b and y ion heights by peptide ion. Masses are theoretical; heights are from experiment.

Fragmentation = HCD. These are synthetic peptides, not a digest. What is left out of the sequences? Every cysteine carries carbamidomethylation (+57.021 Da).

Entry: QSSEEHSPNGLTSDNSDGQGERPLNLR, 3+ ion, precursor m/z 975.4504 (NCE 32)
175.119 9 y1
216.098 3 b2
288.203 3 y2
384.746 7 y6++
477.778 2 y8++
561.215 2 b5
570.318 55 y10++
612.383 9 y5
627.831 2 y11++
671.347 2 y12++
698.274 7 b6
728.369 40 y13++
768.484 1 y6
785.306 10 b7
785.882 2 y14++
829.398 4 y15++
879.922 10 y16++
936.464 3 y17++
964.975 9 y18++
1021.996 6 y19++
1070.522 100 y20++
1114.039 47 y21++
1139.628 10 y10
1182.568 16 y22++
1247.089 4 y23++
1311.611 2 y24++
1355.127 3 y25++
1375.616 2 b26++
1455.730 2 y13

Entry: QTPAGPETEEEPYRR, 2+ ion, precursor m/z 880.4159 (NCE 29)
175.119 27 y1
230.114 8 b2
540.259 8 y8++
591.336 22 y4
653.307 10 y10++
681.818 15 y11++
717.336 4 y12++
720.379 9 y5
765.863 100 y13++
793.360 3 b14++
816.387 10 y14++
849.421 16 y6
978.464 2 y7
1079.512 6 y8
1169.496 3 b11
1305.607 4 y10
1362.628 4 y11
1530.718 7 y13
1585.713 4 b14

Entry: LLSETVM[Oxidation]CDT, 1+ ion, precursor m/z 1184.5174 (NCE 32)
227.175 20 b2
235.092 1 y2
314.207 22 b3
395.123 42 y3
443.250 13 b4
542.159 100 y4
544.298 17 b5
643.366 12 b6
742.275 7 y6
790.401 4 b7
958.349 2 y8

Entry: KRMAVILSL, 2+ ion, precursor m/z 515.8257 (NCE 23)
132.102 15 y1
219.134 97 y2
332.218 20 y3
350.220 15 b6++
406.762 69 b7++
445.302 4 y4
450.278 75 b8++
487.281 3 b4
586.349 19 b5
699.433 69 b6
812.518 100 b7
899.549 14 b8
902.549 1 y8

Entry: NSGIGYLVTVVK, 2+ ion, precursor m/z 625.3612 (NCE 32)
147.113 12 y1
202.082 100 b2
246.181 14 y2
259.104 70 b3
345.250 9 y3
372.188 8 b4
429.209 2 b5
446.297 25 y4
545.366 16 y5
658.450 20 y6
821.513 15 y7
878.535 90 y8
991.619 10 y9
1048.640 23 y10
1135.672 2 y11

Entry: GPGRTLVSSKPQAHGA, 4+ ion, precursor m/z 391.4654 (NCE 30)
147.076 20 y2
155.081 8 b2
284.135 25 y3
290.646 31 y6++
341.206 4 b7++
354.693 24 y7++
355.172 10 y4
368.204 12 b4
398.209 8 y8++
441.725 61 y9++
469.252 6 b5
470.260 61 y14+++
483.231 8 y5
491.259 27 y10++
502.611 11 y15+++
580.284 100 y6
582.336 19 b6
708.379 8 y7
795.411 7 y8
882.443 5 y9

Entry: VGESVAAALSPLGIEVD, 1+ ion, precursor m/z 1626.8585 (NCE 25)
532.261 2 y5
543.277 3 b6
614.314 8 b7
685.352 19 b8
742.398 100 y7
798.436 29 b9
829.430 52 y8
885.468 43 b10
942.514 16 y9
982.520 4 b11
1013.551 14 y10
1084.589 12 y11
1095.604 14 b12
1152.626 15 b13
1155.626 9 y12
1265.710 27 b14
1394.753 12 b15
1493.821 11 b16

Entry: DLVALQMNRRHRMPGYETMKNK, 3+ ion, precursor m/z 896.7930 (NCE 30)
147.113 20 y1
229.118 40 b2
261.156 100 y2
389.251 20 y3
885.450 80 b8
888.467 20 b15++
1034.520 20 b17++
1150.564 40 b19++
1214.612 40 b20++

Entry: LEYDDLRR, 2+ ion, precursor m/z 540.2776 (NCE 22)
175.119 24 y1
243.134 24 b2
280.169 33 y4++
337.683 2 y5++
419.214 100 y6++
444.304 33 y3
483.736 8 y7++
521.224 15 b4
559.331 25 y4
636.251 21 b5
837.421 8 y6
905.436 14 b7

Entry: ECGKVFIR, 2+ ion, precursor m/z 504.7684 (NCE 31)
175.119 36 y1
288.203 16 y2
290.081 12 b2
331.721 5 y5++
360.232 10 y6++
435.271 80 y3
440.247 50 y7++
534.340 97 y4
574.265 3 b5
662.435 17 y5
719.456 100 y6
879.487 7 y7

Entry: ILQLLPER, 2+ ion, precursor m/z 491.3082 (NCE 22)
175.119 3 y1
227.175 62 b2
257.653 2 y4++
304.162 1 y2
355.234 61 b3
378.224 80 y6++
401.214 89 y3
434.766 29 y7++
468.318 28 b4
514.298 55 y4
581.402 17 b5
627.382 77 y5
755.441 100 y6
868.525 10 y7

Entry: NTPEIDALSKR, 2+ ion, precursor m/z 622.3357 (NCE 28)
175.119 1 y1
216.098 12 b2
390.246 2 y3
503.330 1 y4
514.790 100 y9++
565.314 6 y10++
574.367 4 y5
689.394 7 y6
802.478 8 y7
931.521 3 y8
1028.573 35 y9

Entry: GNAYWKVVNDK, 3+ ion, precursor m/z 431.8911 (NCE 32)
147.113 34 y1
172.072 58 b2
238.129 2 y4++
243.109 13 b3
262.140 26 y2
351.711 13 y6++
376.183 60 y3
444.751 40 y7++
475.251 64 y4
526.282 19 y8++
561.801 18 y9++
574.320 100 y5
702.414 52 y6
888.494 19 y7
1051.557 2 y8

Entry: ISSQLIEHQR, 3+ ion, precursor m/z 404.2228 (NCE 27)
175.119 11 y1
201.123 17 b2
220.622 2 y3++
303.178 16 y2
341.685 7 y5++
398.227 13 y6++
416.214 20 b4
440.236 34 y3
454.745 3 b8++
462.257 11 y7++
505.773 41 y8++
529.298 4 b5
549.289 100 y9++
569.279 77 y4
682.363 74 y5
795.447 56 y6
923.506 7 y7